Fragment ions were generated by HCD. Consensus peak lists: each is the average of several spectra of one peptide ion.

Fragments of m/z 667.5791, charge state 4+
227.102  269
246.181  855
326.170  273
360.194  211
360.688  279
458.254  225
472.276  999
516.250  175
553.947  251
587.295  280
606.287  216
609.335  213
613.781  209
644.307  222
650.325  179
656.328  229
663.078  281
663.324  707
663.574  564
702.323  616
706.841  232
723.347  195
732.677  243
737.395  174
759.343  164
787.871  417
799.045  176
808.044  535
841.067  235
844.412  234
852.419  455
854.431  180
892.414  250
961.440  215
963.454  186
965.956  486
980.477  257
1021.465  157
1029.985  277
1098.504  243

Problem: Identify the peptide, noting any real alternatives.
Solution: RIGMENGTTHQK[Carboxymethyl]YIQDQHPEVK
P(correct): 0.99
Also possible: none

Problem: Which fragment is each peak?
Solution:
m/z 472.276: y4
m/z 246.181: y2
m/z 663.324: precursor-NH3++++
m/z 663.574: precursor-NH3++++ isotope
m/z 808.044: b20+++
m/z 965.956: b16++
m/z 852.419: y7
m/z 787.871: b13++
m/z 663.078: precursor-H2O++++
m/z 587.295: b5
m/z 360.688: y6-NH3++
m/z 1029.985: b17++
m/z 326.170: int PEV
m/z 227.102: int PE
m/z 980.477: y8
m/z 732.677: b18+++
m/z 841.067: b21+++
m/z 844.412: b14++
m/z 656.328: y16+++
m/z 458.254: b4
m/z 644.307: b16+++
m/z 609.335: y5
m/z 360.194: y6-H2O++
m/z 963.454: y8-NH3
m/z 854.431: y13++
m/z 737.395: y6
m/z 1021.465: b17-NH3++